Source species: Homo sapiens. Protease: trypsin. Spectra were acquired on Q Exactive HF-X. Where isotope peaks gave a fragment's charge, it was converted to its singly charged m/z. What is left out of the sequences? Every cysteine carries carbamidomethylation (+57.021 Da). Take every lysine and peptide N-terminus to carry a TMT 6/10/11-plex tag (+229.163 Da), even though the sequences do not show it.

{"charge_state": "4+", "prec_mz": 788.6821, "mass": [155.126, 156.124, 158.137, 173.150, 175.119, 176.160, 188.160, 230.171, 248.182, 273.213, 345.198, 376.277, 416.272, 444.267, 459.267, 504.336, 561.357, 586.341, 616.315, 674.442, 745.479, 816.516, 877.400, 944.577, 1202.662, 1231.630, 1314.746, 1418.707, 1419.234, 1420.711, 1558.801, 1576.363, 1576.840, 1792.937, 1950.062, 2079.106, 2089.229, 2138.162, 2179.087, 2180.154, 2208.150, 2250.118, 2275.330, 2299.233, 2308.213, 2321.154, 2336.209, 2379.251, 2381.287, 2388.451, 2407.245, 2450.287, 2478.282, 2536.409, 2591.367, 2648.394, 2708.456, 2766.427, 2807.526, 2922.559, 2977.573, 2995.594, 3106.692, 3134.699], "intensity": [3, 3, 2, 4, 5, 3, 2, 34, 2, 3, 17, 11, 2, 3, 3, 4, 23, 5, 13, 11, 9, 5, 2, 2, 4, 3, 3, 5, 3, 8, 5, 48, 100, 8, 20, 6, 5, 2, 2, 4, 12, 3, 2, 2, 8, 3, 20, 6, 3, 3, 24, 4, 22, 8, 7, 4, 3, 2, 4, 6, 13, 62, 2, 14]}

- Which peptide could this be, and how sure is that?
  #1 DVGDTCSVGKKDEEQAALGQK, very high, 99%

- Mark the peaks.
  whole tag	230.171
b1	345.198
y1	376.277
a2	416.272
b2	444.267
y2	504.336
y3	561.357
b4	616.315
y4	674.442
y5	745.479
y6	816.516
b6	877.400
y7	944.577
y9	1202.662
precursor++	1576.363
b12	1950.062
b13	2079.106
y13	2089.229
a14	2180.154
b14	2208.150
y15	2275.330
a15	2308.213
b15	2336.209
a16	2379.251
b16	2407.245
a17	2450.287
b17	2478.282
y17	2536.409
b18	2591.367
b19	2648.394
y19	2708.456
y20	2807.526

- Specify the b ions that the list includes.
  b1, b2, b4, b6, b12, b13, b14, b15, b16, b17, b18 and b19.

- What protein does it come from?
  Lysine-rich nucleolar protein 1 (KNOP1, Q1ED39), residues 179 to 199.